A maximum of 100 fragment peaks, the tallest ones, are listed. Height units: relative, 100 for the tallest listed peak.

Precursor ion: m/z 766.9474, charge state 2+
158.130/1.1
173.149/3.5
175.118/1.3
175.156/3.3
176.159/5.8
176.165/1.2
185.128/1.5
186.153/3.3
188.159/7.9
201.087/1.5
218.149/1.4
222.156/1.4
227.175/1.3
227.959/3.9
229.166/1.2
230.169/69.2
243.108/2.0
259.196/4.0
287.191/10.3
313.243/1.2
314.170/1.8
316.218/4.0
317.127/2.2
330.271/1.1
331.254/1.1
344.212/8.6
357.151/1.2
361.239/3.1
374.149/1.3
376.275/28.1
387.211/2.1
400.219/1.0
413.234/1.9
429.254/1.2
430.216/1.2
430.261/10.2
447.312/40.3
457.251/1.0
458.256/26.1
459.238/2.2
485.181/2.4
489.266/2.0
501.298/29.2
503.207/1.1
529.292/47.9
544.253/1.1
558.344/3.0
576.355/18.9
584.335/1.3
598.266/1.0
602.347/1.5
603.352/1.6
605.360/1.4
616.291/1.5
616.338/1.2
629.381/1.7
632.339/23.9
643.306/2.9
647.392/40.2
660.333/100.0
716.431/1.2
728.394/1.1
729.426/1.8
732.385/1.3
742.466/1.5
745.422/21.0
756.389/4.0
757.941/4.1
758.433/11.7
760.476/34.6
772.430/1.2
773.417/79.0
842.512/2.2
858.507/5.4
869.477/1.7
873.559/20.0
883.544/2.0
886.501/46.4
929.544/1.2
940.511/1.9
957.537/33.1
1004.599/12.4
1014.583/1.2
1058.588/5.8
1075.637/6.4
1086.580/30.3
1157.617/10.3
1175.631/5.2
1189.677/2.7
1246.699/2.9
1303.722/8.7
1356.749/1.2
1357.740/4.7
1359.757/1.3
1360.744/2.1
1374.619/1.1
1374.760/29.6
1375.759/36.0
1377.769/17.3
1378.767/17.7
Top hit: (+229.16)-GGNAMIIAEAK(+229.16)
Estimated probability: 0.99
Next best: none found
Calculated monoisotopic mass: 1531.8798 Da
Share of listed intensity explained: 80%
Cleavages seen: 10 of 10
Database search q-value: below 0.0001
Observed mass: 1531.880 Da
Annotation:
int IA: 185.13
int AE: 201.09
int II: 227.18
whole tag: 230.17
int GNA: 243.11
a1: 259.20
b1: 287.19
int IAE: 314.17
a2: 316.22
int NAM: 317.13
b2: 344.21
int GNAM: 374.15
y1: 376.28
int AMII: 429.25
a3: 430.26
y2: 447.31
b3: 458.26
a4: 501.30
b4: 529.29
y3-H2O: 558.34
y3: 576.36
y4-H2O: 629.38
a5: 632.34
b5-NH3: 643.31
y4: 647.39
b5: 660.33
y5-H2O: 742.47
a6: 745.42
b6-NH3: 756.39
p-H2O++: 757.94
p-NH3++: 758.43
y5: 760.48
b6: 773.42
a7: 858.51
b7-NH3: 869.48
y6: 873.56
b7: 886.50
a8: 929.54
b8-NH3: 940.51
b8: 957.54
y7: 1004.60
a9: 1058.59
y8: 1075.64
b9: 1086.58
b10: 1157.62
y9: 1189.68
y10: 1246.70

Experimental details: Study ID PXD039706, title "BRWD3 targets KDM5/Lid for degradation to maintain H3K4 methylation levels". Sample: Drosophila melanogaster. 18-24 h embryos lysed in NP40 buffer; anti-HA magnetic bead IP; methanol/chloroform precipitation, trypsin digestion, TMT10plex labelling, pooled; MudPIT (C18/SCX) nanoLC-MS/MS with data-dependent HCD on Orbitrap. Digestion protease: trypsin. The instrument was Orbitrap Fusion, and the fragmentation method was HCD.